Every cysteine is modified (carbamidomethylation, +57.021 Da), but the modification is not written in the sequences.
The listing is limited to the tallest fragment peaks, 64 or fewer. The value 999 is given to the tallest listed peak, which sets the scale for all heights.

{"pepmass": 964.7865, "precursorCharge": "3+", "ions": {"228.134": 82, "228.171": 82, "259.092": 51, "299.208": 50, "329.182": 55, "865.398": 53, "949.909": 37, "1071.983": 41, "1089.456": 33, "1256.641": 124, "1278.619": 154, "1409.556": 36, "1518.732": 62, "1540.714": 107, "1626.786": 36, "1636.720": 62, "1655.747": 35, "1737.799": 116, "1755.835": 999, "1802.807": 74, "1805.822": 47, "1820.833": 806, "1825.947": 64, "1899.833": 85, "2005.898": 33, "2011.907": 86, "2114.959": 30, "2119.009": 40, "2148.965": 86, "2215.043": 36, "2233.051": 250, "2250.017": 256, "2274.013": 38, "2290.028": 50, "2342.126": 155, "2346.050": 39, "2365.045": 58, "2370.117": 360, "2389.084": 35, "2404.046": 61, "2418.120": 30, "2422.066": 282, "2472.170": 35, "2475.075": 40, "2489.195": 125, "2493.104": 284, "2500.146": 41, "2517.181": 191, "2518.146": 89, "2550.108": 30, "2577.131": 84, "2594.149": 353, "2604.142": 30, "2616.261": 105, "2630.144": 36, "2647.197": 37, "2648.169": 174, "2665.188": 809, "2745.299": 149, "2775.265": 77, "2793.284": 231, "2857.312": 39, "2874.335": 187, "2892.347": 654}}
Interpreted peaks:
1256.641	y10
1540.714	y12
1655.747	y13
949.909	y16²⁺
2011.907	y17
2148.965	y18
2250.017	y19
2365.045	y20
2422.066	y21
2493.104	y22
2594.149	y23
2665.188	y24
2793.284	y25
228.171	b2
299.208	b3
1636.720	b16
2119.009	b20
2233.051	b21
2370.117	b22
2517.181	b23
2616.261	b24
2745.299	b25
259.092	y2-H2O
2404.046	y21-H2O
2475.075	y22-H2O
2577.131	y23-NH3
2647.197	y24-H2O
2648.169	y24-NH3
2775.265	y25-H2O
2215.043	b21-H2O
2500.146	b23-NH3
2342.126	a22
2489.195	a23
2892.347	prec
228.134	LGG internal
Peptide call: VKATAGDTHLGGEDFDNRLVNHFVEE and a sodium ion in place of a proton (+21.982 Da), position not fixed by the fragments, probability 90%
From protein: Heat shock 70 kDa protein 1A (HSPA1A, P0DMV8)
Protein positions: 219-244
Protein's organism: Homo sapiens
Precursor neutral mass: 2891.338 Da

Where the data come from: Organism(s): Homo sapiens. The study maps phosphorylation sites on recombinant human Sgk3 kinase purified from two expression hosts, insect Sf9 cells and human HEK 293T cells, to check stimulation loop, turn motif and hydrophobic motif phosphorylation. Each purified protein was digested with GluC and analysed by LC-MS/MS. Conditions of this sample: strain: HEK 293T cells (expression host); material: purified recombinant Sgk3 protein; extract: GluC digest. Cleavage enzyme: Glu-C. The instrument in this experiment was Q Exactive. Fragment peaks have been charge-reduced to 1+ wherever their charge could be determined.